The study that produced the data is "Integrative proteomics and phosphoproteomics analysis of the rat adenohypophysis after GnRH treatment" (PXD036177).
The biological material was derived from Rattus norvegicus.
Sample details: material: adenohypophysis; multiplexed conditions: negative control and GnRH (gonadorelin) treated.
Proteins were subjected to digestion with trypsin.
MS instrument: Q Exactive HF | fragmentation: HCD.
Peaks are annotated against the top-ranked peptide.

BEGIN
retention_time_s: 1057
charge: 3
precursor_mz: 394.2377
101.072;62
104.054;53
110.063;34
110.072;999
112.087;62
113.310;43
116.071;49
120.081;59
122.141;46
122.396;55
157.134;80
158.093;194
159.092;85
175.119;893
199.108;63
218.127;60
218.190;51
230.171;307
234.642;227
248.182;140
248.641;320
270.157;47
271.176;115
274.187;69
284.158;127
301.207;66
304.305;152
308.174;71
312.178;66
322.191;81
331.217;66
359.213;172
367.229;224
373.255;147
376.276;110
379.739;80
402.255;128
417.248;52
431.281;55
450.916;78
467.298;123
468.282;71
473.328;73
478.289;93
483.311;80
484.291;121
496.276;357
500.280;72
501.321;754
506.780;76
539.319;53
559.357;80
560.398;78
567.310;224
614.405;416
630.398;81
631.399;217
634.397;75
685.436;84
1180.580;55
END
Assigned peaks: y1 +R 175.119, y2 +V 274.187, y3 +V 373.255, y4 +Q 501.321, y5 +L 614.405, y6 +A 685.436, b1 +[TMT6plex]-E 359.213, b2 +H 496.276, b2²⁺ 248.641, b3 +A 567.310, b3²⁺ 284.158, y1-NH3 158.093, y4-NH3 484.291, a1 331.217, a2 468.282, a3 539.319, int HAL 322.191, immonium Q 101.072, immonium H 110.072, immonium R-NH3 112.087, intact tag 230.171
Rank 1: [TMT6plex]-EHALQVVR - confident
Elemental formula: C49[13C]4H90N15[15N]O14
Error: -1.2 ppm
Bond coverage: 7 of 7
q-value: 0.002
Protein match: Dolichyl pyrophosphate Man9GlcNAc2 alpha-1,3-glucosyltransferase (Alg6, Q3T1L5)
Position in protein: 254-261
Taxon: Rattus norvegicus
Neutral mass: 1179.691 Da
Order not shown by the fragments: none